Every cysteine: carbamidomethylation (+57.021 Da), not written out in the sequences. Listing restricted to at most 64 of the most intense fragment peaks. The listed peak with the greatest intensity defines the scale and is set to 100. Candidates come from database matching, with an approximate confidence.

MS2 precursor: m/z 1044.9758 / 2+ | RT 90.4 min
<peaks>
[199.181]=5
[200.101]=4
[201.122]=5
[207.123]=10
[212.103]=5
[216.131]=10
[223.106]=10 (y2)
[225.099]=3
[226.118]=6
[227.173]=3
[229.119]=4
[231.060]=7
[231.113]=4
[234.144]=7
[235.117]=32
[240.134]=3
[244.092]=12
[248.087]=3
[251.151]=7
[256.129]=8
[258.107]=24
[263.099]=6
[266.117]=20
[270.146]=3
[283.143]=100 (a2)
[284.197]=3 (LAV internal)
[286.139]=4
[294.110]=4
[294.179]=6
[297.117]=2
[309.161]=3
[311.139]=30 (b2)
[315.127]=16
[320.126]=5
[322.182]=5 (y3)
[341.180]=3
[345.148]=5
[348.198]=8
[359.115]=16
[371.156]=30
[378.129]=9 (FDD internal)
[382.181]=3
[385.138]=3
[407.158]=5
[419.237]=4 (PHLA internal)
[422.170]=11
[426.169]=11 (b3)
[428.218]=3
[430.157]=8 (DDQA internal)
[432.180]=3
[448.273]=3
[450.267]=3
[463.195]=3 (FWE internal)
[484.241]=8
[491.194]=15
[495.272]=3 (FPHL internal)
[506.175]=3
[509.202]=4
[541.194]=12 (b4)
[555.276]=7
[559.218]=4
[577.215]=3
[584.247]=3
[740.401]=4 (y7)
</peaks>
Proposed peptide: YFDDQAFWEFPHLAVGF
How sure: good
Elemental formula: C104H129N21O26
Calculated monoisotopic mass: 2087.9418 Da
Error: -2.3 ppm
Intensity explained: 35%
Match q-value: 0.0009
Organism: Felis catus
Measured neutral mass: 2087.937 Da
Order not shown by the fragments: Y1-F2, Q5-F10, P11-A14, G16-F17

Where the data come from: The sample: extract: tryptic peptide digest. Protein cleavage by trypsin. Measurements were performed with timsTOF HT as the instrument.